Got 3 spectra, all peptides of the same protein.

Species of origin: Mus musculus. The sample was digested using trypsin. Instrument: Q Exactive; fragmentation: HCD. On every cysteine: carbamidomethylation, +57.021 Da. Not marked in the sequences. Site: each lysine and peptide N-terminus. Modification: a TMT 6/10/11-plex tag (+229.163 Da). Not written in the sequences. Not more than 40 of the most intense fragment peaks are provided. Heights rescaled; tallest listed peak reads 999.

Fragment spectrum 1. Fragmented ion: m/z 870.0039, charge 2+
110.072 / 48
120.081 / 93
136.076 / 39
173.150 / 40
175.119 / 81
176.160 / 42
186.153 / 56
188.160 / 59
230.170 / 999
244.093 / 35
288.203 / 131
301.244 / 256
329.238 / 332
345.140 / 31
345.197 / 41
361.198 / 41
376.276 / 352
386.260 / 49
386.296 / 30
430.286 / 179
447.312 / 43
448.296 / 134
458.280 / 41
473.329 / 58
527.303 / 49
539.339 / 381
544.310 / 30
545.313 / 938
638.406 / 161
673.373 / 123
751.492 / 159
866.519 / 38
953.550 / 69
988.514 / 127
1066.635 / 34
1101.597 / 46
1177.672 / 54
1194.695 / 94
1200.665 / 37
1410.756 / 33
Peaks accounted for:
136.076 → immonium Y
230.170 → tag ion
244.093 → int(DQ)
301.244 → a1
329.238 → b1
345.140 → int(TDQ)
376.276 → y1
430.286 → b2
527.303 → b3-H2O
539.339 → y2
545.313 → b3
638.406 → y3
673.373 → b4
751.492 → y4
866.519 → y5
953.550 → y6
988.514 → b7
1066.635 → y7
1101.597 → b8
1177.672 → y8-NH3
1194.695 → y8
1200.665 → b9
1410.756 → y10
Putative peptide: VTDQISDIVYK, 99%

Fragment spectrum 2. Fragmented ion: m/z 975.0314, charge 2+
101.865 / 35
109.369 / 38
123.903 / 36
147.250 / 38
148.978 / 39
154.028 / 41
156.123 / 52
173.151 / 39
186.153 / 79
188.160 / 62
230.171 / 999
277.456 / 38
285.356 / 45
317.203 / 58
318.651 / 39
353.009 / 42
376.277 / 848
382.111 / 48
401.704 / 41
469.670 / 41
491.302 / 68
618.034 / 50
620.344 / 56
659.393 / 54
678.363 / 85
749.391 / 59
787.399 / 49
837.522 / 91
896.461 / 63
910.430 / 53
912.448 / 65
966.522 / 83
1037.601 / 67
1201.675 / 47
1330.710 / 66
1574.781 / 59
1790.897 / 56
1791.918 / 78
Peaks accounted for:
230.171 → tag ion
317.203 → b1
376.277 → y1
491.302 → y2
620.344 → y3
749.391 → y4
787.399 → b9(2+)
837.522 → b3
912.448 → y5
966.522 → precursor-NH3(2+)
1037.601 → b5
Putative peptide: SYKAEYEEDK, 99%

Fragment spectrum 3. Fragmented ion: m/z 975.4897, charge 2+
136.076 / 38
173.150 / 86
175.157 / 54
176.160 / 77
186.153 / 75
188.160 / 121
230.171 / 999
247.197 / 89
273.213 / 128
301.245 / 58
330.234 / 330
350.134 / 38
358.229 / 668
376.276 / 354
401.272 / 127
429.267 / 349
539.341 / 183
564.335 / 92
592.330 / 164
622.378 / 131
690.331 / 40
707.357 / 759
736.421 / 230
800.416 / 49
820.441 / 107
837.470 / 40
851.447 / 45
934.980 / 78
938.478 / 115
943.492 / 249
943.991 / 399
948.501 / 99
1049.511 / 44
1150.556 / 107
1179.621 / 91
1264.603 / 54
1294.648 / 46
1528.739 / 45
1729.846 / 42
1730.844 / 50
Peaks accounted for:
136.076 → immonium Y
230.171 → tag ion
330.234 → a1
350.134 → int(AYD)
358.229 → b1
376.276 → y1
401.272 → a2
429.267 → b2
539.341 → y2
564.335 → a3
592.330 → b3
622.378 → y3-CH4SO
690.331 → b4-NH3
707.357 → b4
736.421 → y4-CH4SO
800.416 → y4
820.441 → b5
851.447 → y5-CH4SO
938.478 → y6-CH4SO
943.492 → precursor-CH4SO(2+)
943.991 → precursor-CH4SO(2+) isotope
948.501 → b6
1150.556 → b8
1179.621 → y8-CH4SO
1264.603 → b9
1294.648 → y9-CH4SO
Putative peptide: QAYDLQSDNM[Oxidation]YK, 99%

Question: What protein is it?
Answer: Nebulin (Neb, A0A571BF58).